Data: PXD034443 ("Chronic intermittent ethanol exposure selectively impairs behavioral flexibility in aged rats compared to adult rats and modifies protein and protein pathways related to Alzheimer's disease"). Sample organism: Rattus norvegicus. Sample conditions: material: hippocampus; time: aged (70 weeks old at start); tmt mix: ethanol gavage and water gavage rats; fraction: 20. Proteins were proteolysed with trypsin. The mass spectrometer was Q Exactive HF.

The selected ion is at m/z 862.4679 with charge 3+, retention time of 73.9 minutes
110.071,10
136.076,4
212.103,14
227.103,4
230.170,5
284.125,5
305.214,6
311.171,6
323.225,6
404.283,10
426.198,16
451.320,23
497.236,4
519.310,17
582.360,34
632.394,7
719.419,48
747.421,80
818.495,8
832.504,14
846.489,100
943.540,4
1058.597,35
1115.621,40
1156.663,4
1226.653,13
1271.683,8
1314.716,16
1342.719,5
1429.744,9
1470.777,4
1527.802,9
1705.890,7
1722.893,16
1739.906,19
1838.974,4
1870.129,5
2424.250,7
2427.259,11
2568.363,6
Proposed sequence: [TMTpro]-VDIDVPNVDAQGPELHMK[TMTpro], very strong, 99%
Formula: C101[13C]14H187N25[15N]4O35S; Intensity explained: 92%; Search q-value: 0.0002; Protein: AHNAK nucleoprotein (Ahnak, A0ABK0LFP9); Position in protein: 889-906; Protein's organism: Rattus norvegicus; Stretches of unproven order: N7-V8, P13-E14
Annotation:
451.320  y1
582.360  y2
719.419  y3
832.504  y4
1058.597  y6
1115.621  y7
1314.716  y9
1429.744  y10
1739.906  y13
1838.974  y14
404.283  b1
519.310  b2
632.394  b3
747.421  b4
846.489  b5
943.540  b6
1156.663  b8
1271.683  b9
1342.719  b10
1470.777  b11
1527.802  b12
1226.653  y8-NH3
1722.893  y13-NH3
818.495  a5
212.103  int(PN)
227.103  int(PE)
284.125  int(GPE)
311.171  int(VPN)
426.198  int(DVPN)
497.236  int(PNVDA)
110.071  Imm-H
305.214  whole tag